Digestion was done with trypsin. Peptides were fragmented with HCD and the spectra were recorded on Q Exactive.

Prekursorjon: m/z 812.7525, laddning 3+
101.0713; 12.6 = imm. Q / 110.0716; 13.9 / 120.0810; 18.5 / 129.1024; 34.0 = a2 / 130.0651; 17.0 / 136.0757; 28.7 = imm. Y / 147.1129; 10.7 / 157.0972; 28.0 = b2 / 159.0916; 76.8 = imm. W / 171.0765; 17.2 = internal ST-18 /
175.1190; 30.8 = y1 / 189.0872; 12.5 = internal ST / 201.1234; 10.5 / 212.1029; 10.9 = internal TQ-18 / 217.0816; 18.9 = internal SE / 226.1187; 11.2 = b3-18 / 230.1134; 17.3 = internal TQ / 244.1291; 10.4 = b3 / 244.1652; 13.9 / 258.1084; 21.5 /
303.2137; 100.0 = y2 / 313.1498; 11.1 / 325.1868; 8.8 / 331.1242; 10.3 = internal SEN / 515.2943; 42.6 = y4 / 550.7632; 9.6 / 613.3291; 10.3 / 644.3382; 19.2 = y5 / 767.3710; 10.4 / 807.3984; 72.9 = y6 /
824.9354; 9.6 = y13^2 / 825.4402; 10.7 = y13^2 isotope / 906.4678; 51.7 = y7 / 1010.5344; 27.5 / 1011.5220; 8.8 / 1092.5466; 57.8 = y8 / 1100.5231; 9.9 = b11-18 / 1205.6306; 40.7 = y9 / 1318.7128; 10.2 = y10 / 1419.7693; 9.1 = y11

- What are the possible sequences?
  #1 VGSTSENITQTILWVYEPDKR	99%

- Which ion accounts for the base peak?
  The peak at m/z 303.2137 is assigned to y2, which represents the last 2 residues (KR), charge 1+.